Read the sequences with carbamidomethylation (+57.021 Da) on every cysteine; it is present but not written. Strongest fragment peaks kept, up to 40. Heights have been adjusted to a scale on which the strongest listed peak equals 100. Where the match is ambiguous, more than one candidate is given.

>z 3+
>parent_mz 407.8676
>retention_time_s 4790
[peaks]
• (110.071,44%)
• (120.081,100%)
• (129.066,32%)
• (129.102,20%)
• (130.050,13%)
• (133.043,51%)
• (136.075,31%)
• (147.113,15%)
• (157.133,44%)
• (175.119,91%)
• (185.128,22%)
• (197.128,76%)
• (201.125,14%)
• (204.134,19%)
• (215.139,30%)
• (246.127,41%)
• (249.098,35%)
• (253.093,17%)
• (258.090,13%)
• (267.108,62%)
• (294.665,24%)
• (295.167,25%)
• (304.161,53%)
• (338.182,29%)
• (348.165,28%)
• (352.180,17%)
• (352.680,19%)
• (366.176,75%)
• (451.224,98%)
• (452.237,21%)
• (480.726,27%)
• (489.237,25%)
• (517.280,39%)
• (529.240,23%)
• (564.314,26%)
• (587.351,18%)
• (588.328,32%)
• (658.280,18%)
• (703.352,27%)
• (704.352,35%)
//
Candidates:
1) EHVYELFER | 99%
Modifications: none; Chemical formula: C56H80N14O17; Precursor error: -1.3 ppm; Intensity explained: 43%; Cleavages seen: 6 of 8; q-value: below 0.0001; Protein: Spliceosome associated factor 3, U4/U6 recycling protein (Sart3, Q9JLI8); Residues: 168-176; Taxon: Mus musculus; Precursor neutral mass: 1220.581 Da; Order not shown by the fragments: E1-H2, L6-F7
Ions assigned: 110.071 -> Imm-H; 120.081 -> Imm-F; 136.075 -> Imm-Y; 175.119 -> y1; 249.098 -> b2-H2O; 267.108 -> b2; 304.161 -> y2; 338.182 -> a3; 348.165 -> b3-H2O; 366.176 -> b3; 529.240 -> b4; 564.314 -> y4; 658.280 -> b5

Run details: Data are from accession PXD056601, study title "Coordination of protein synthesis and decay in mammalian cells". Derived from Mus musculus. Cleavage enzyme: trypsin. Fragmentation by HCD; spectra measured on Orbitrap Exploris 480.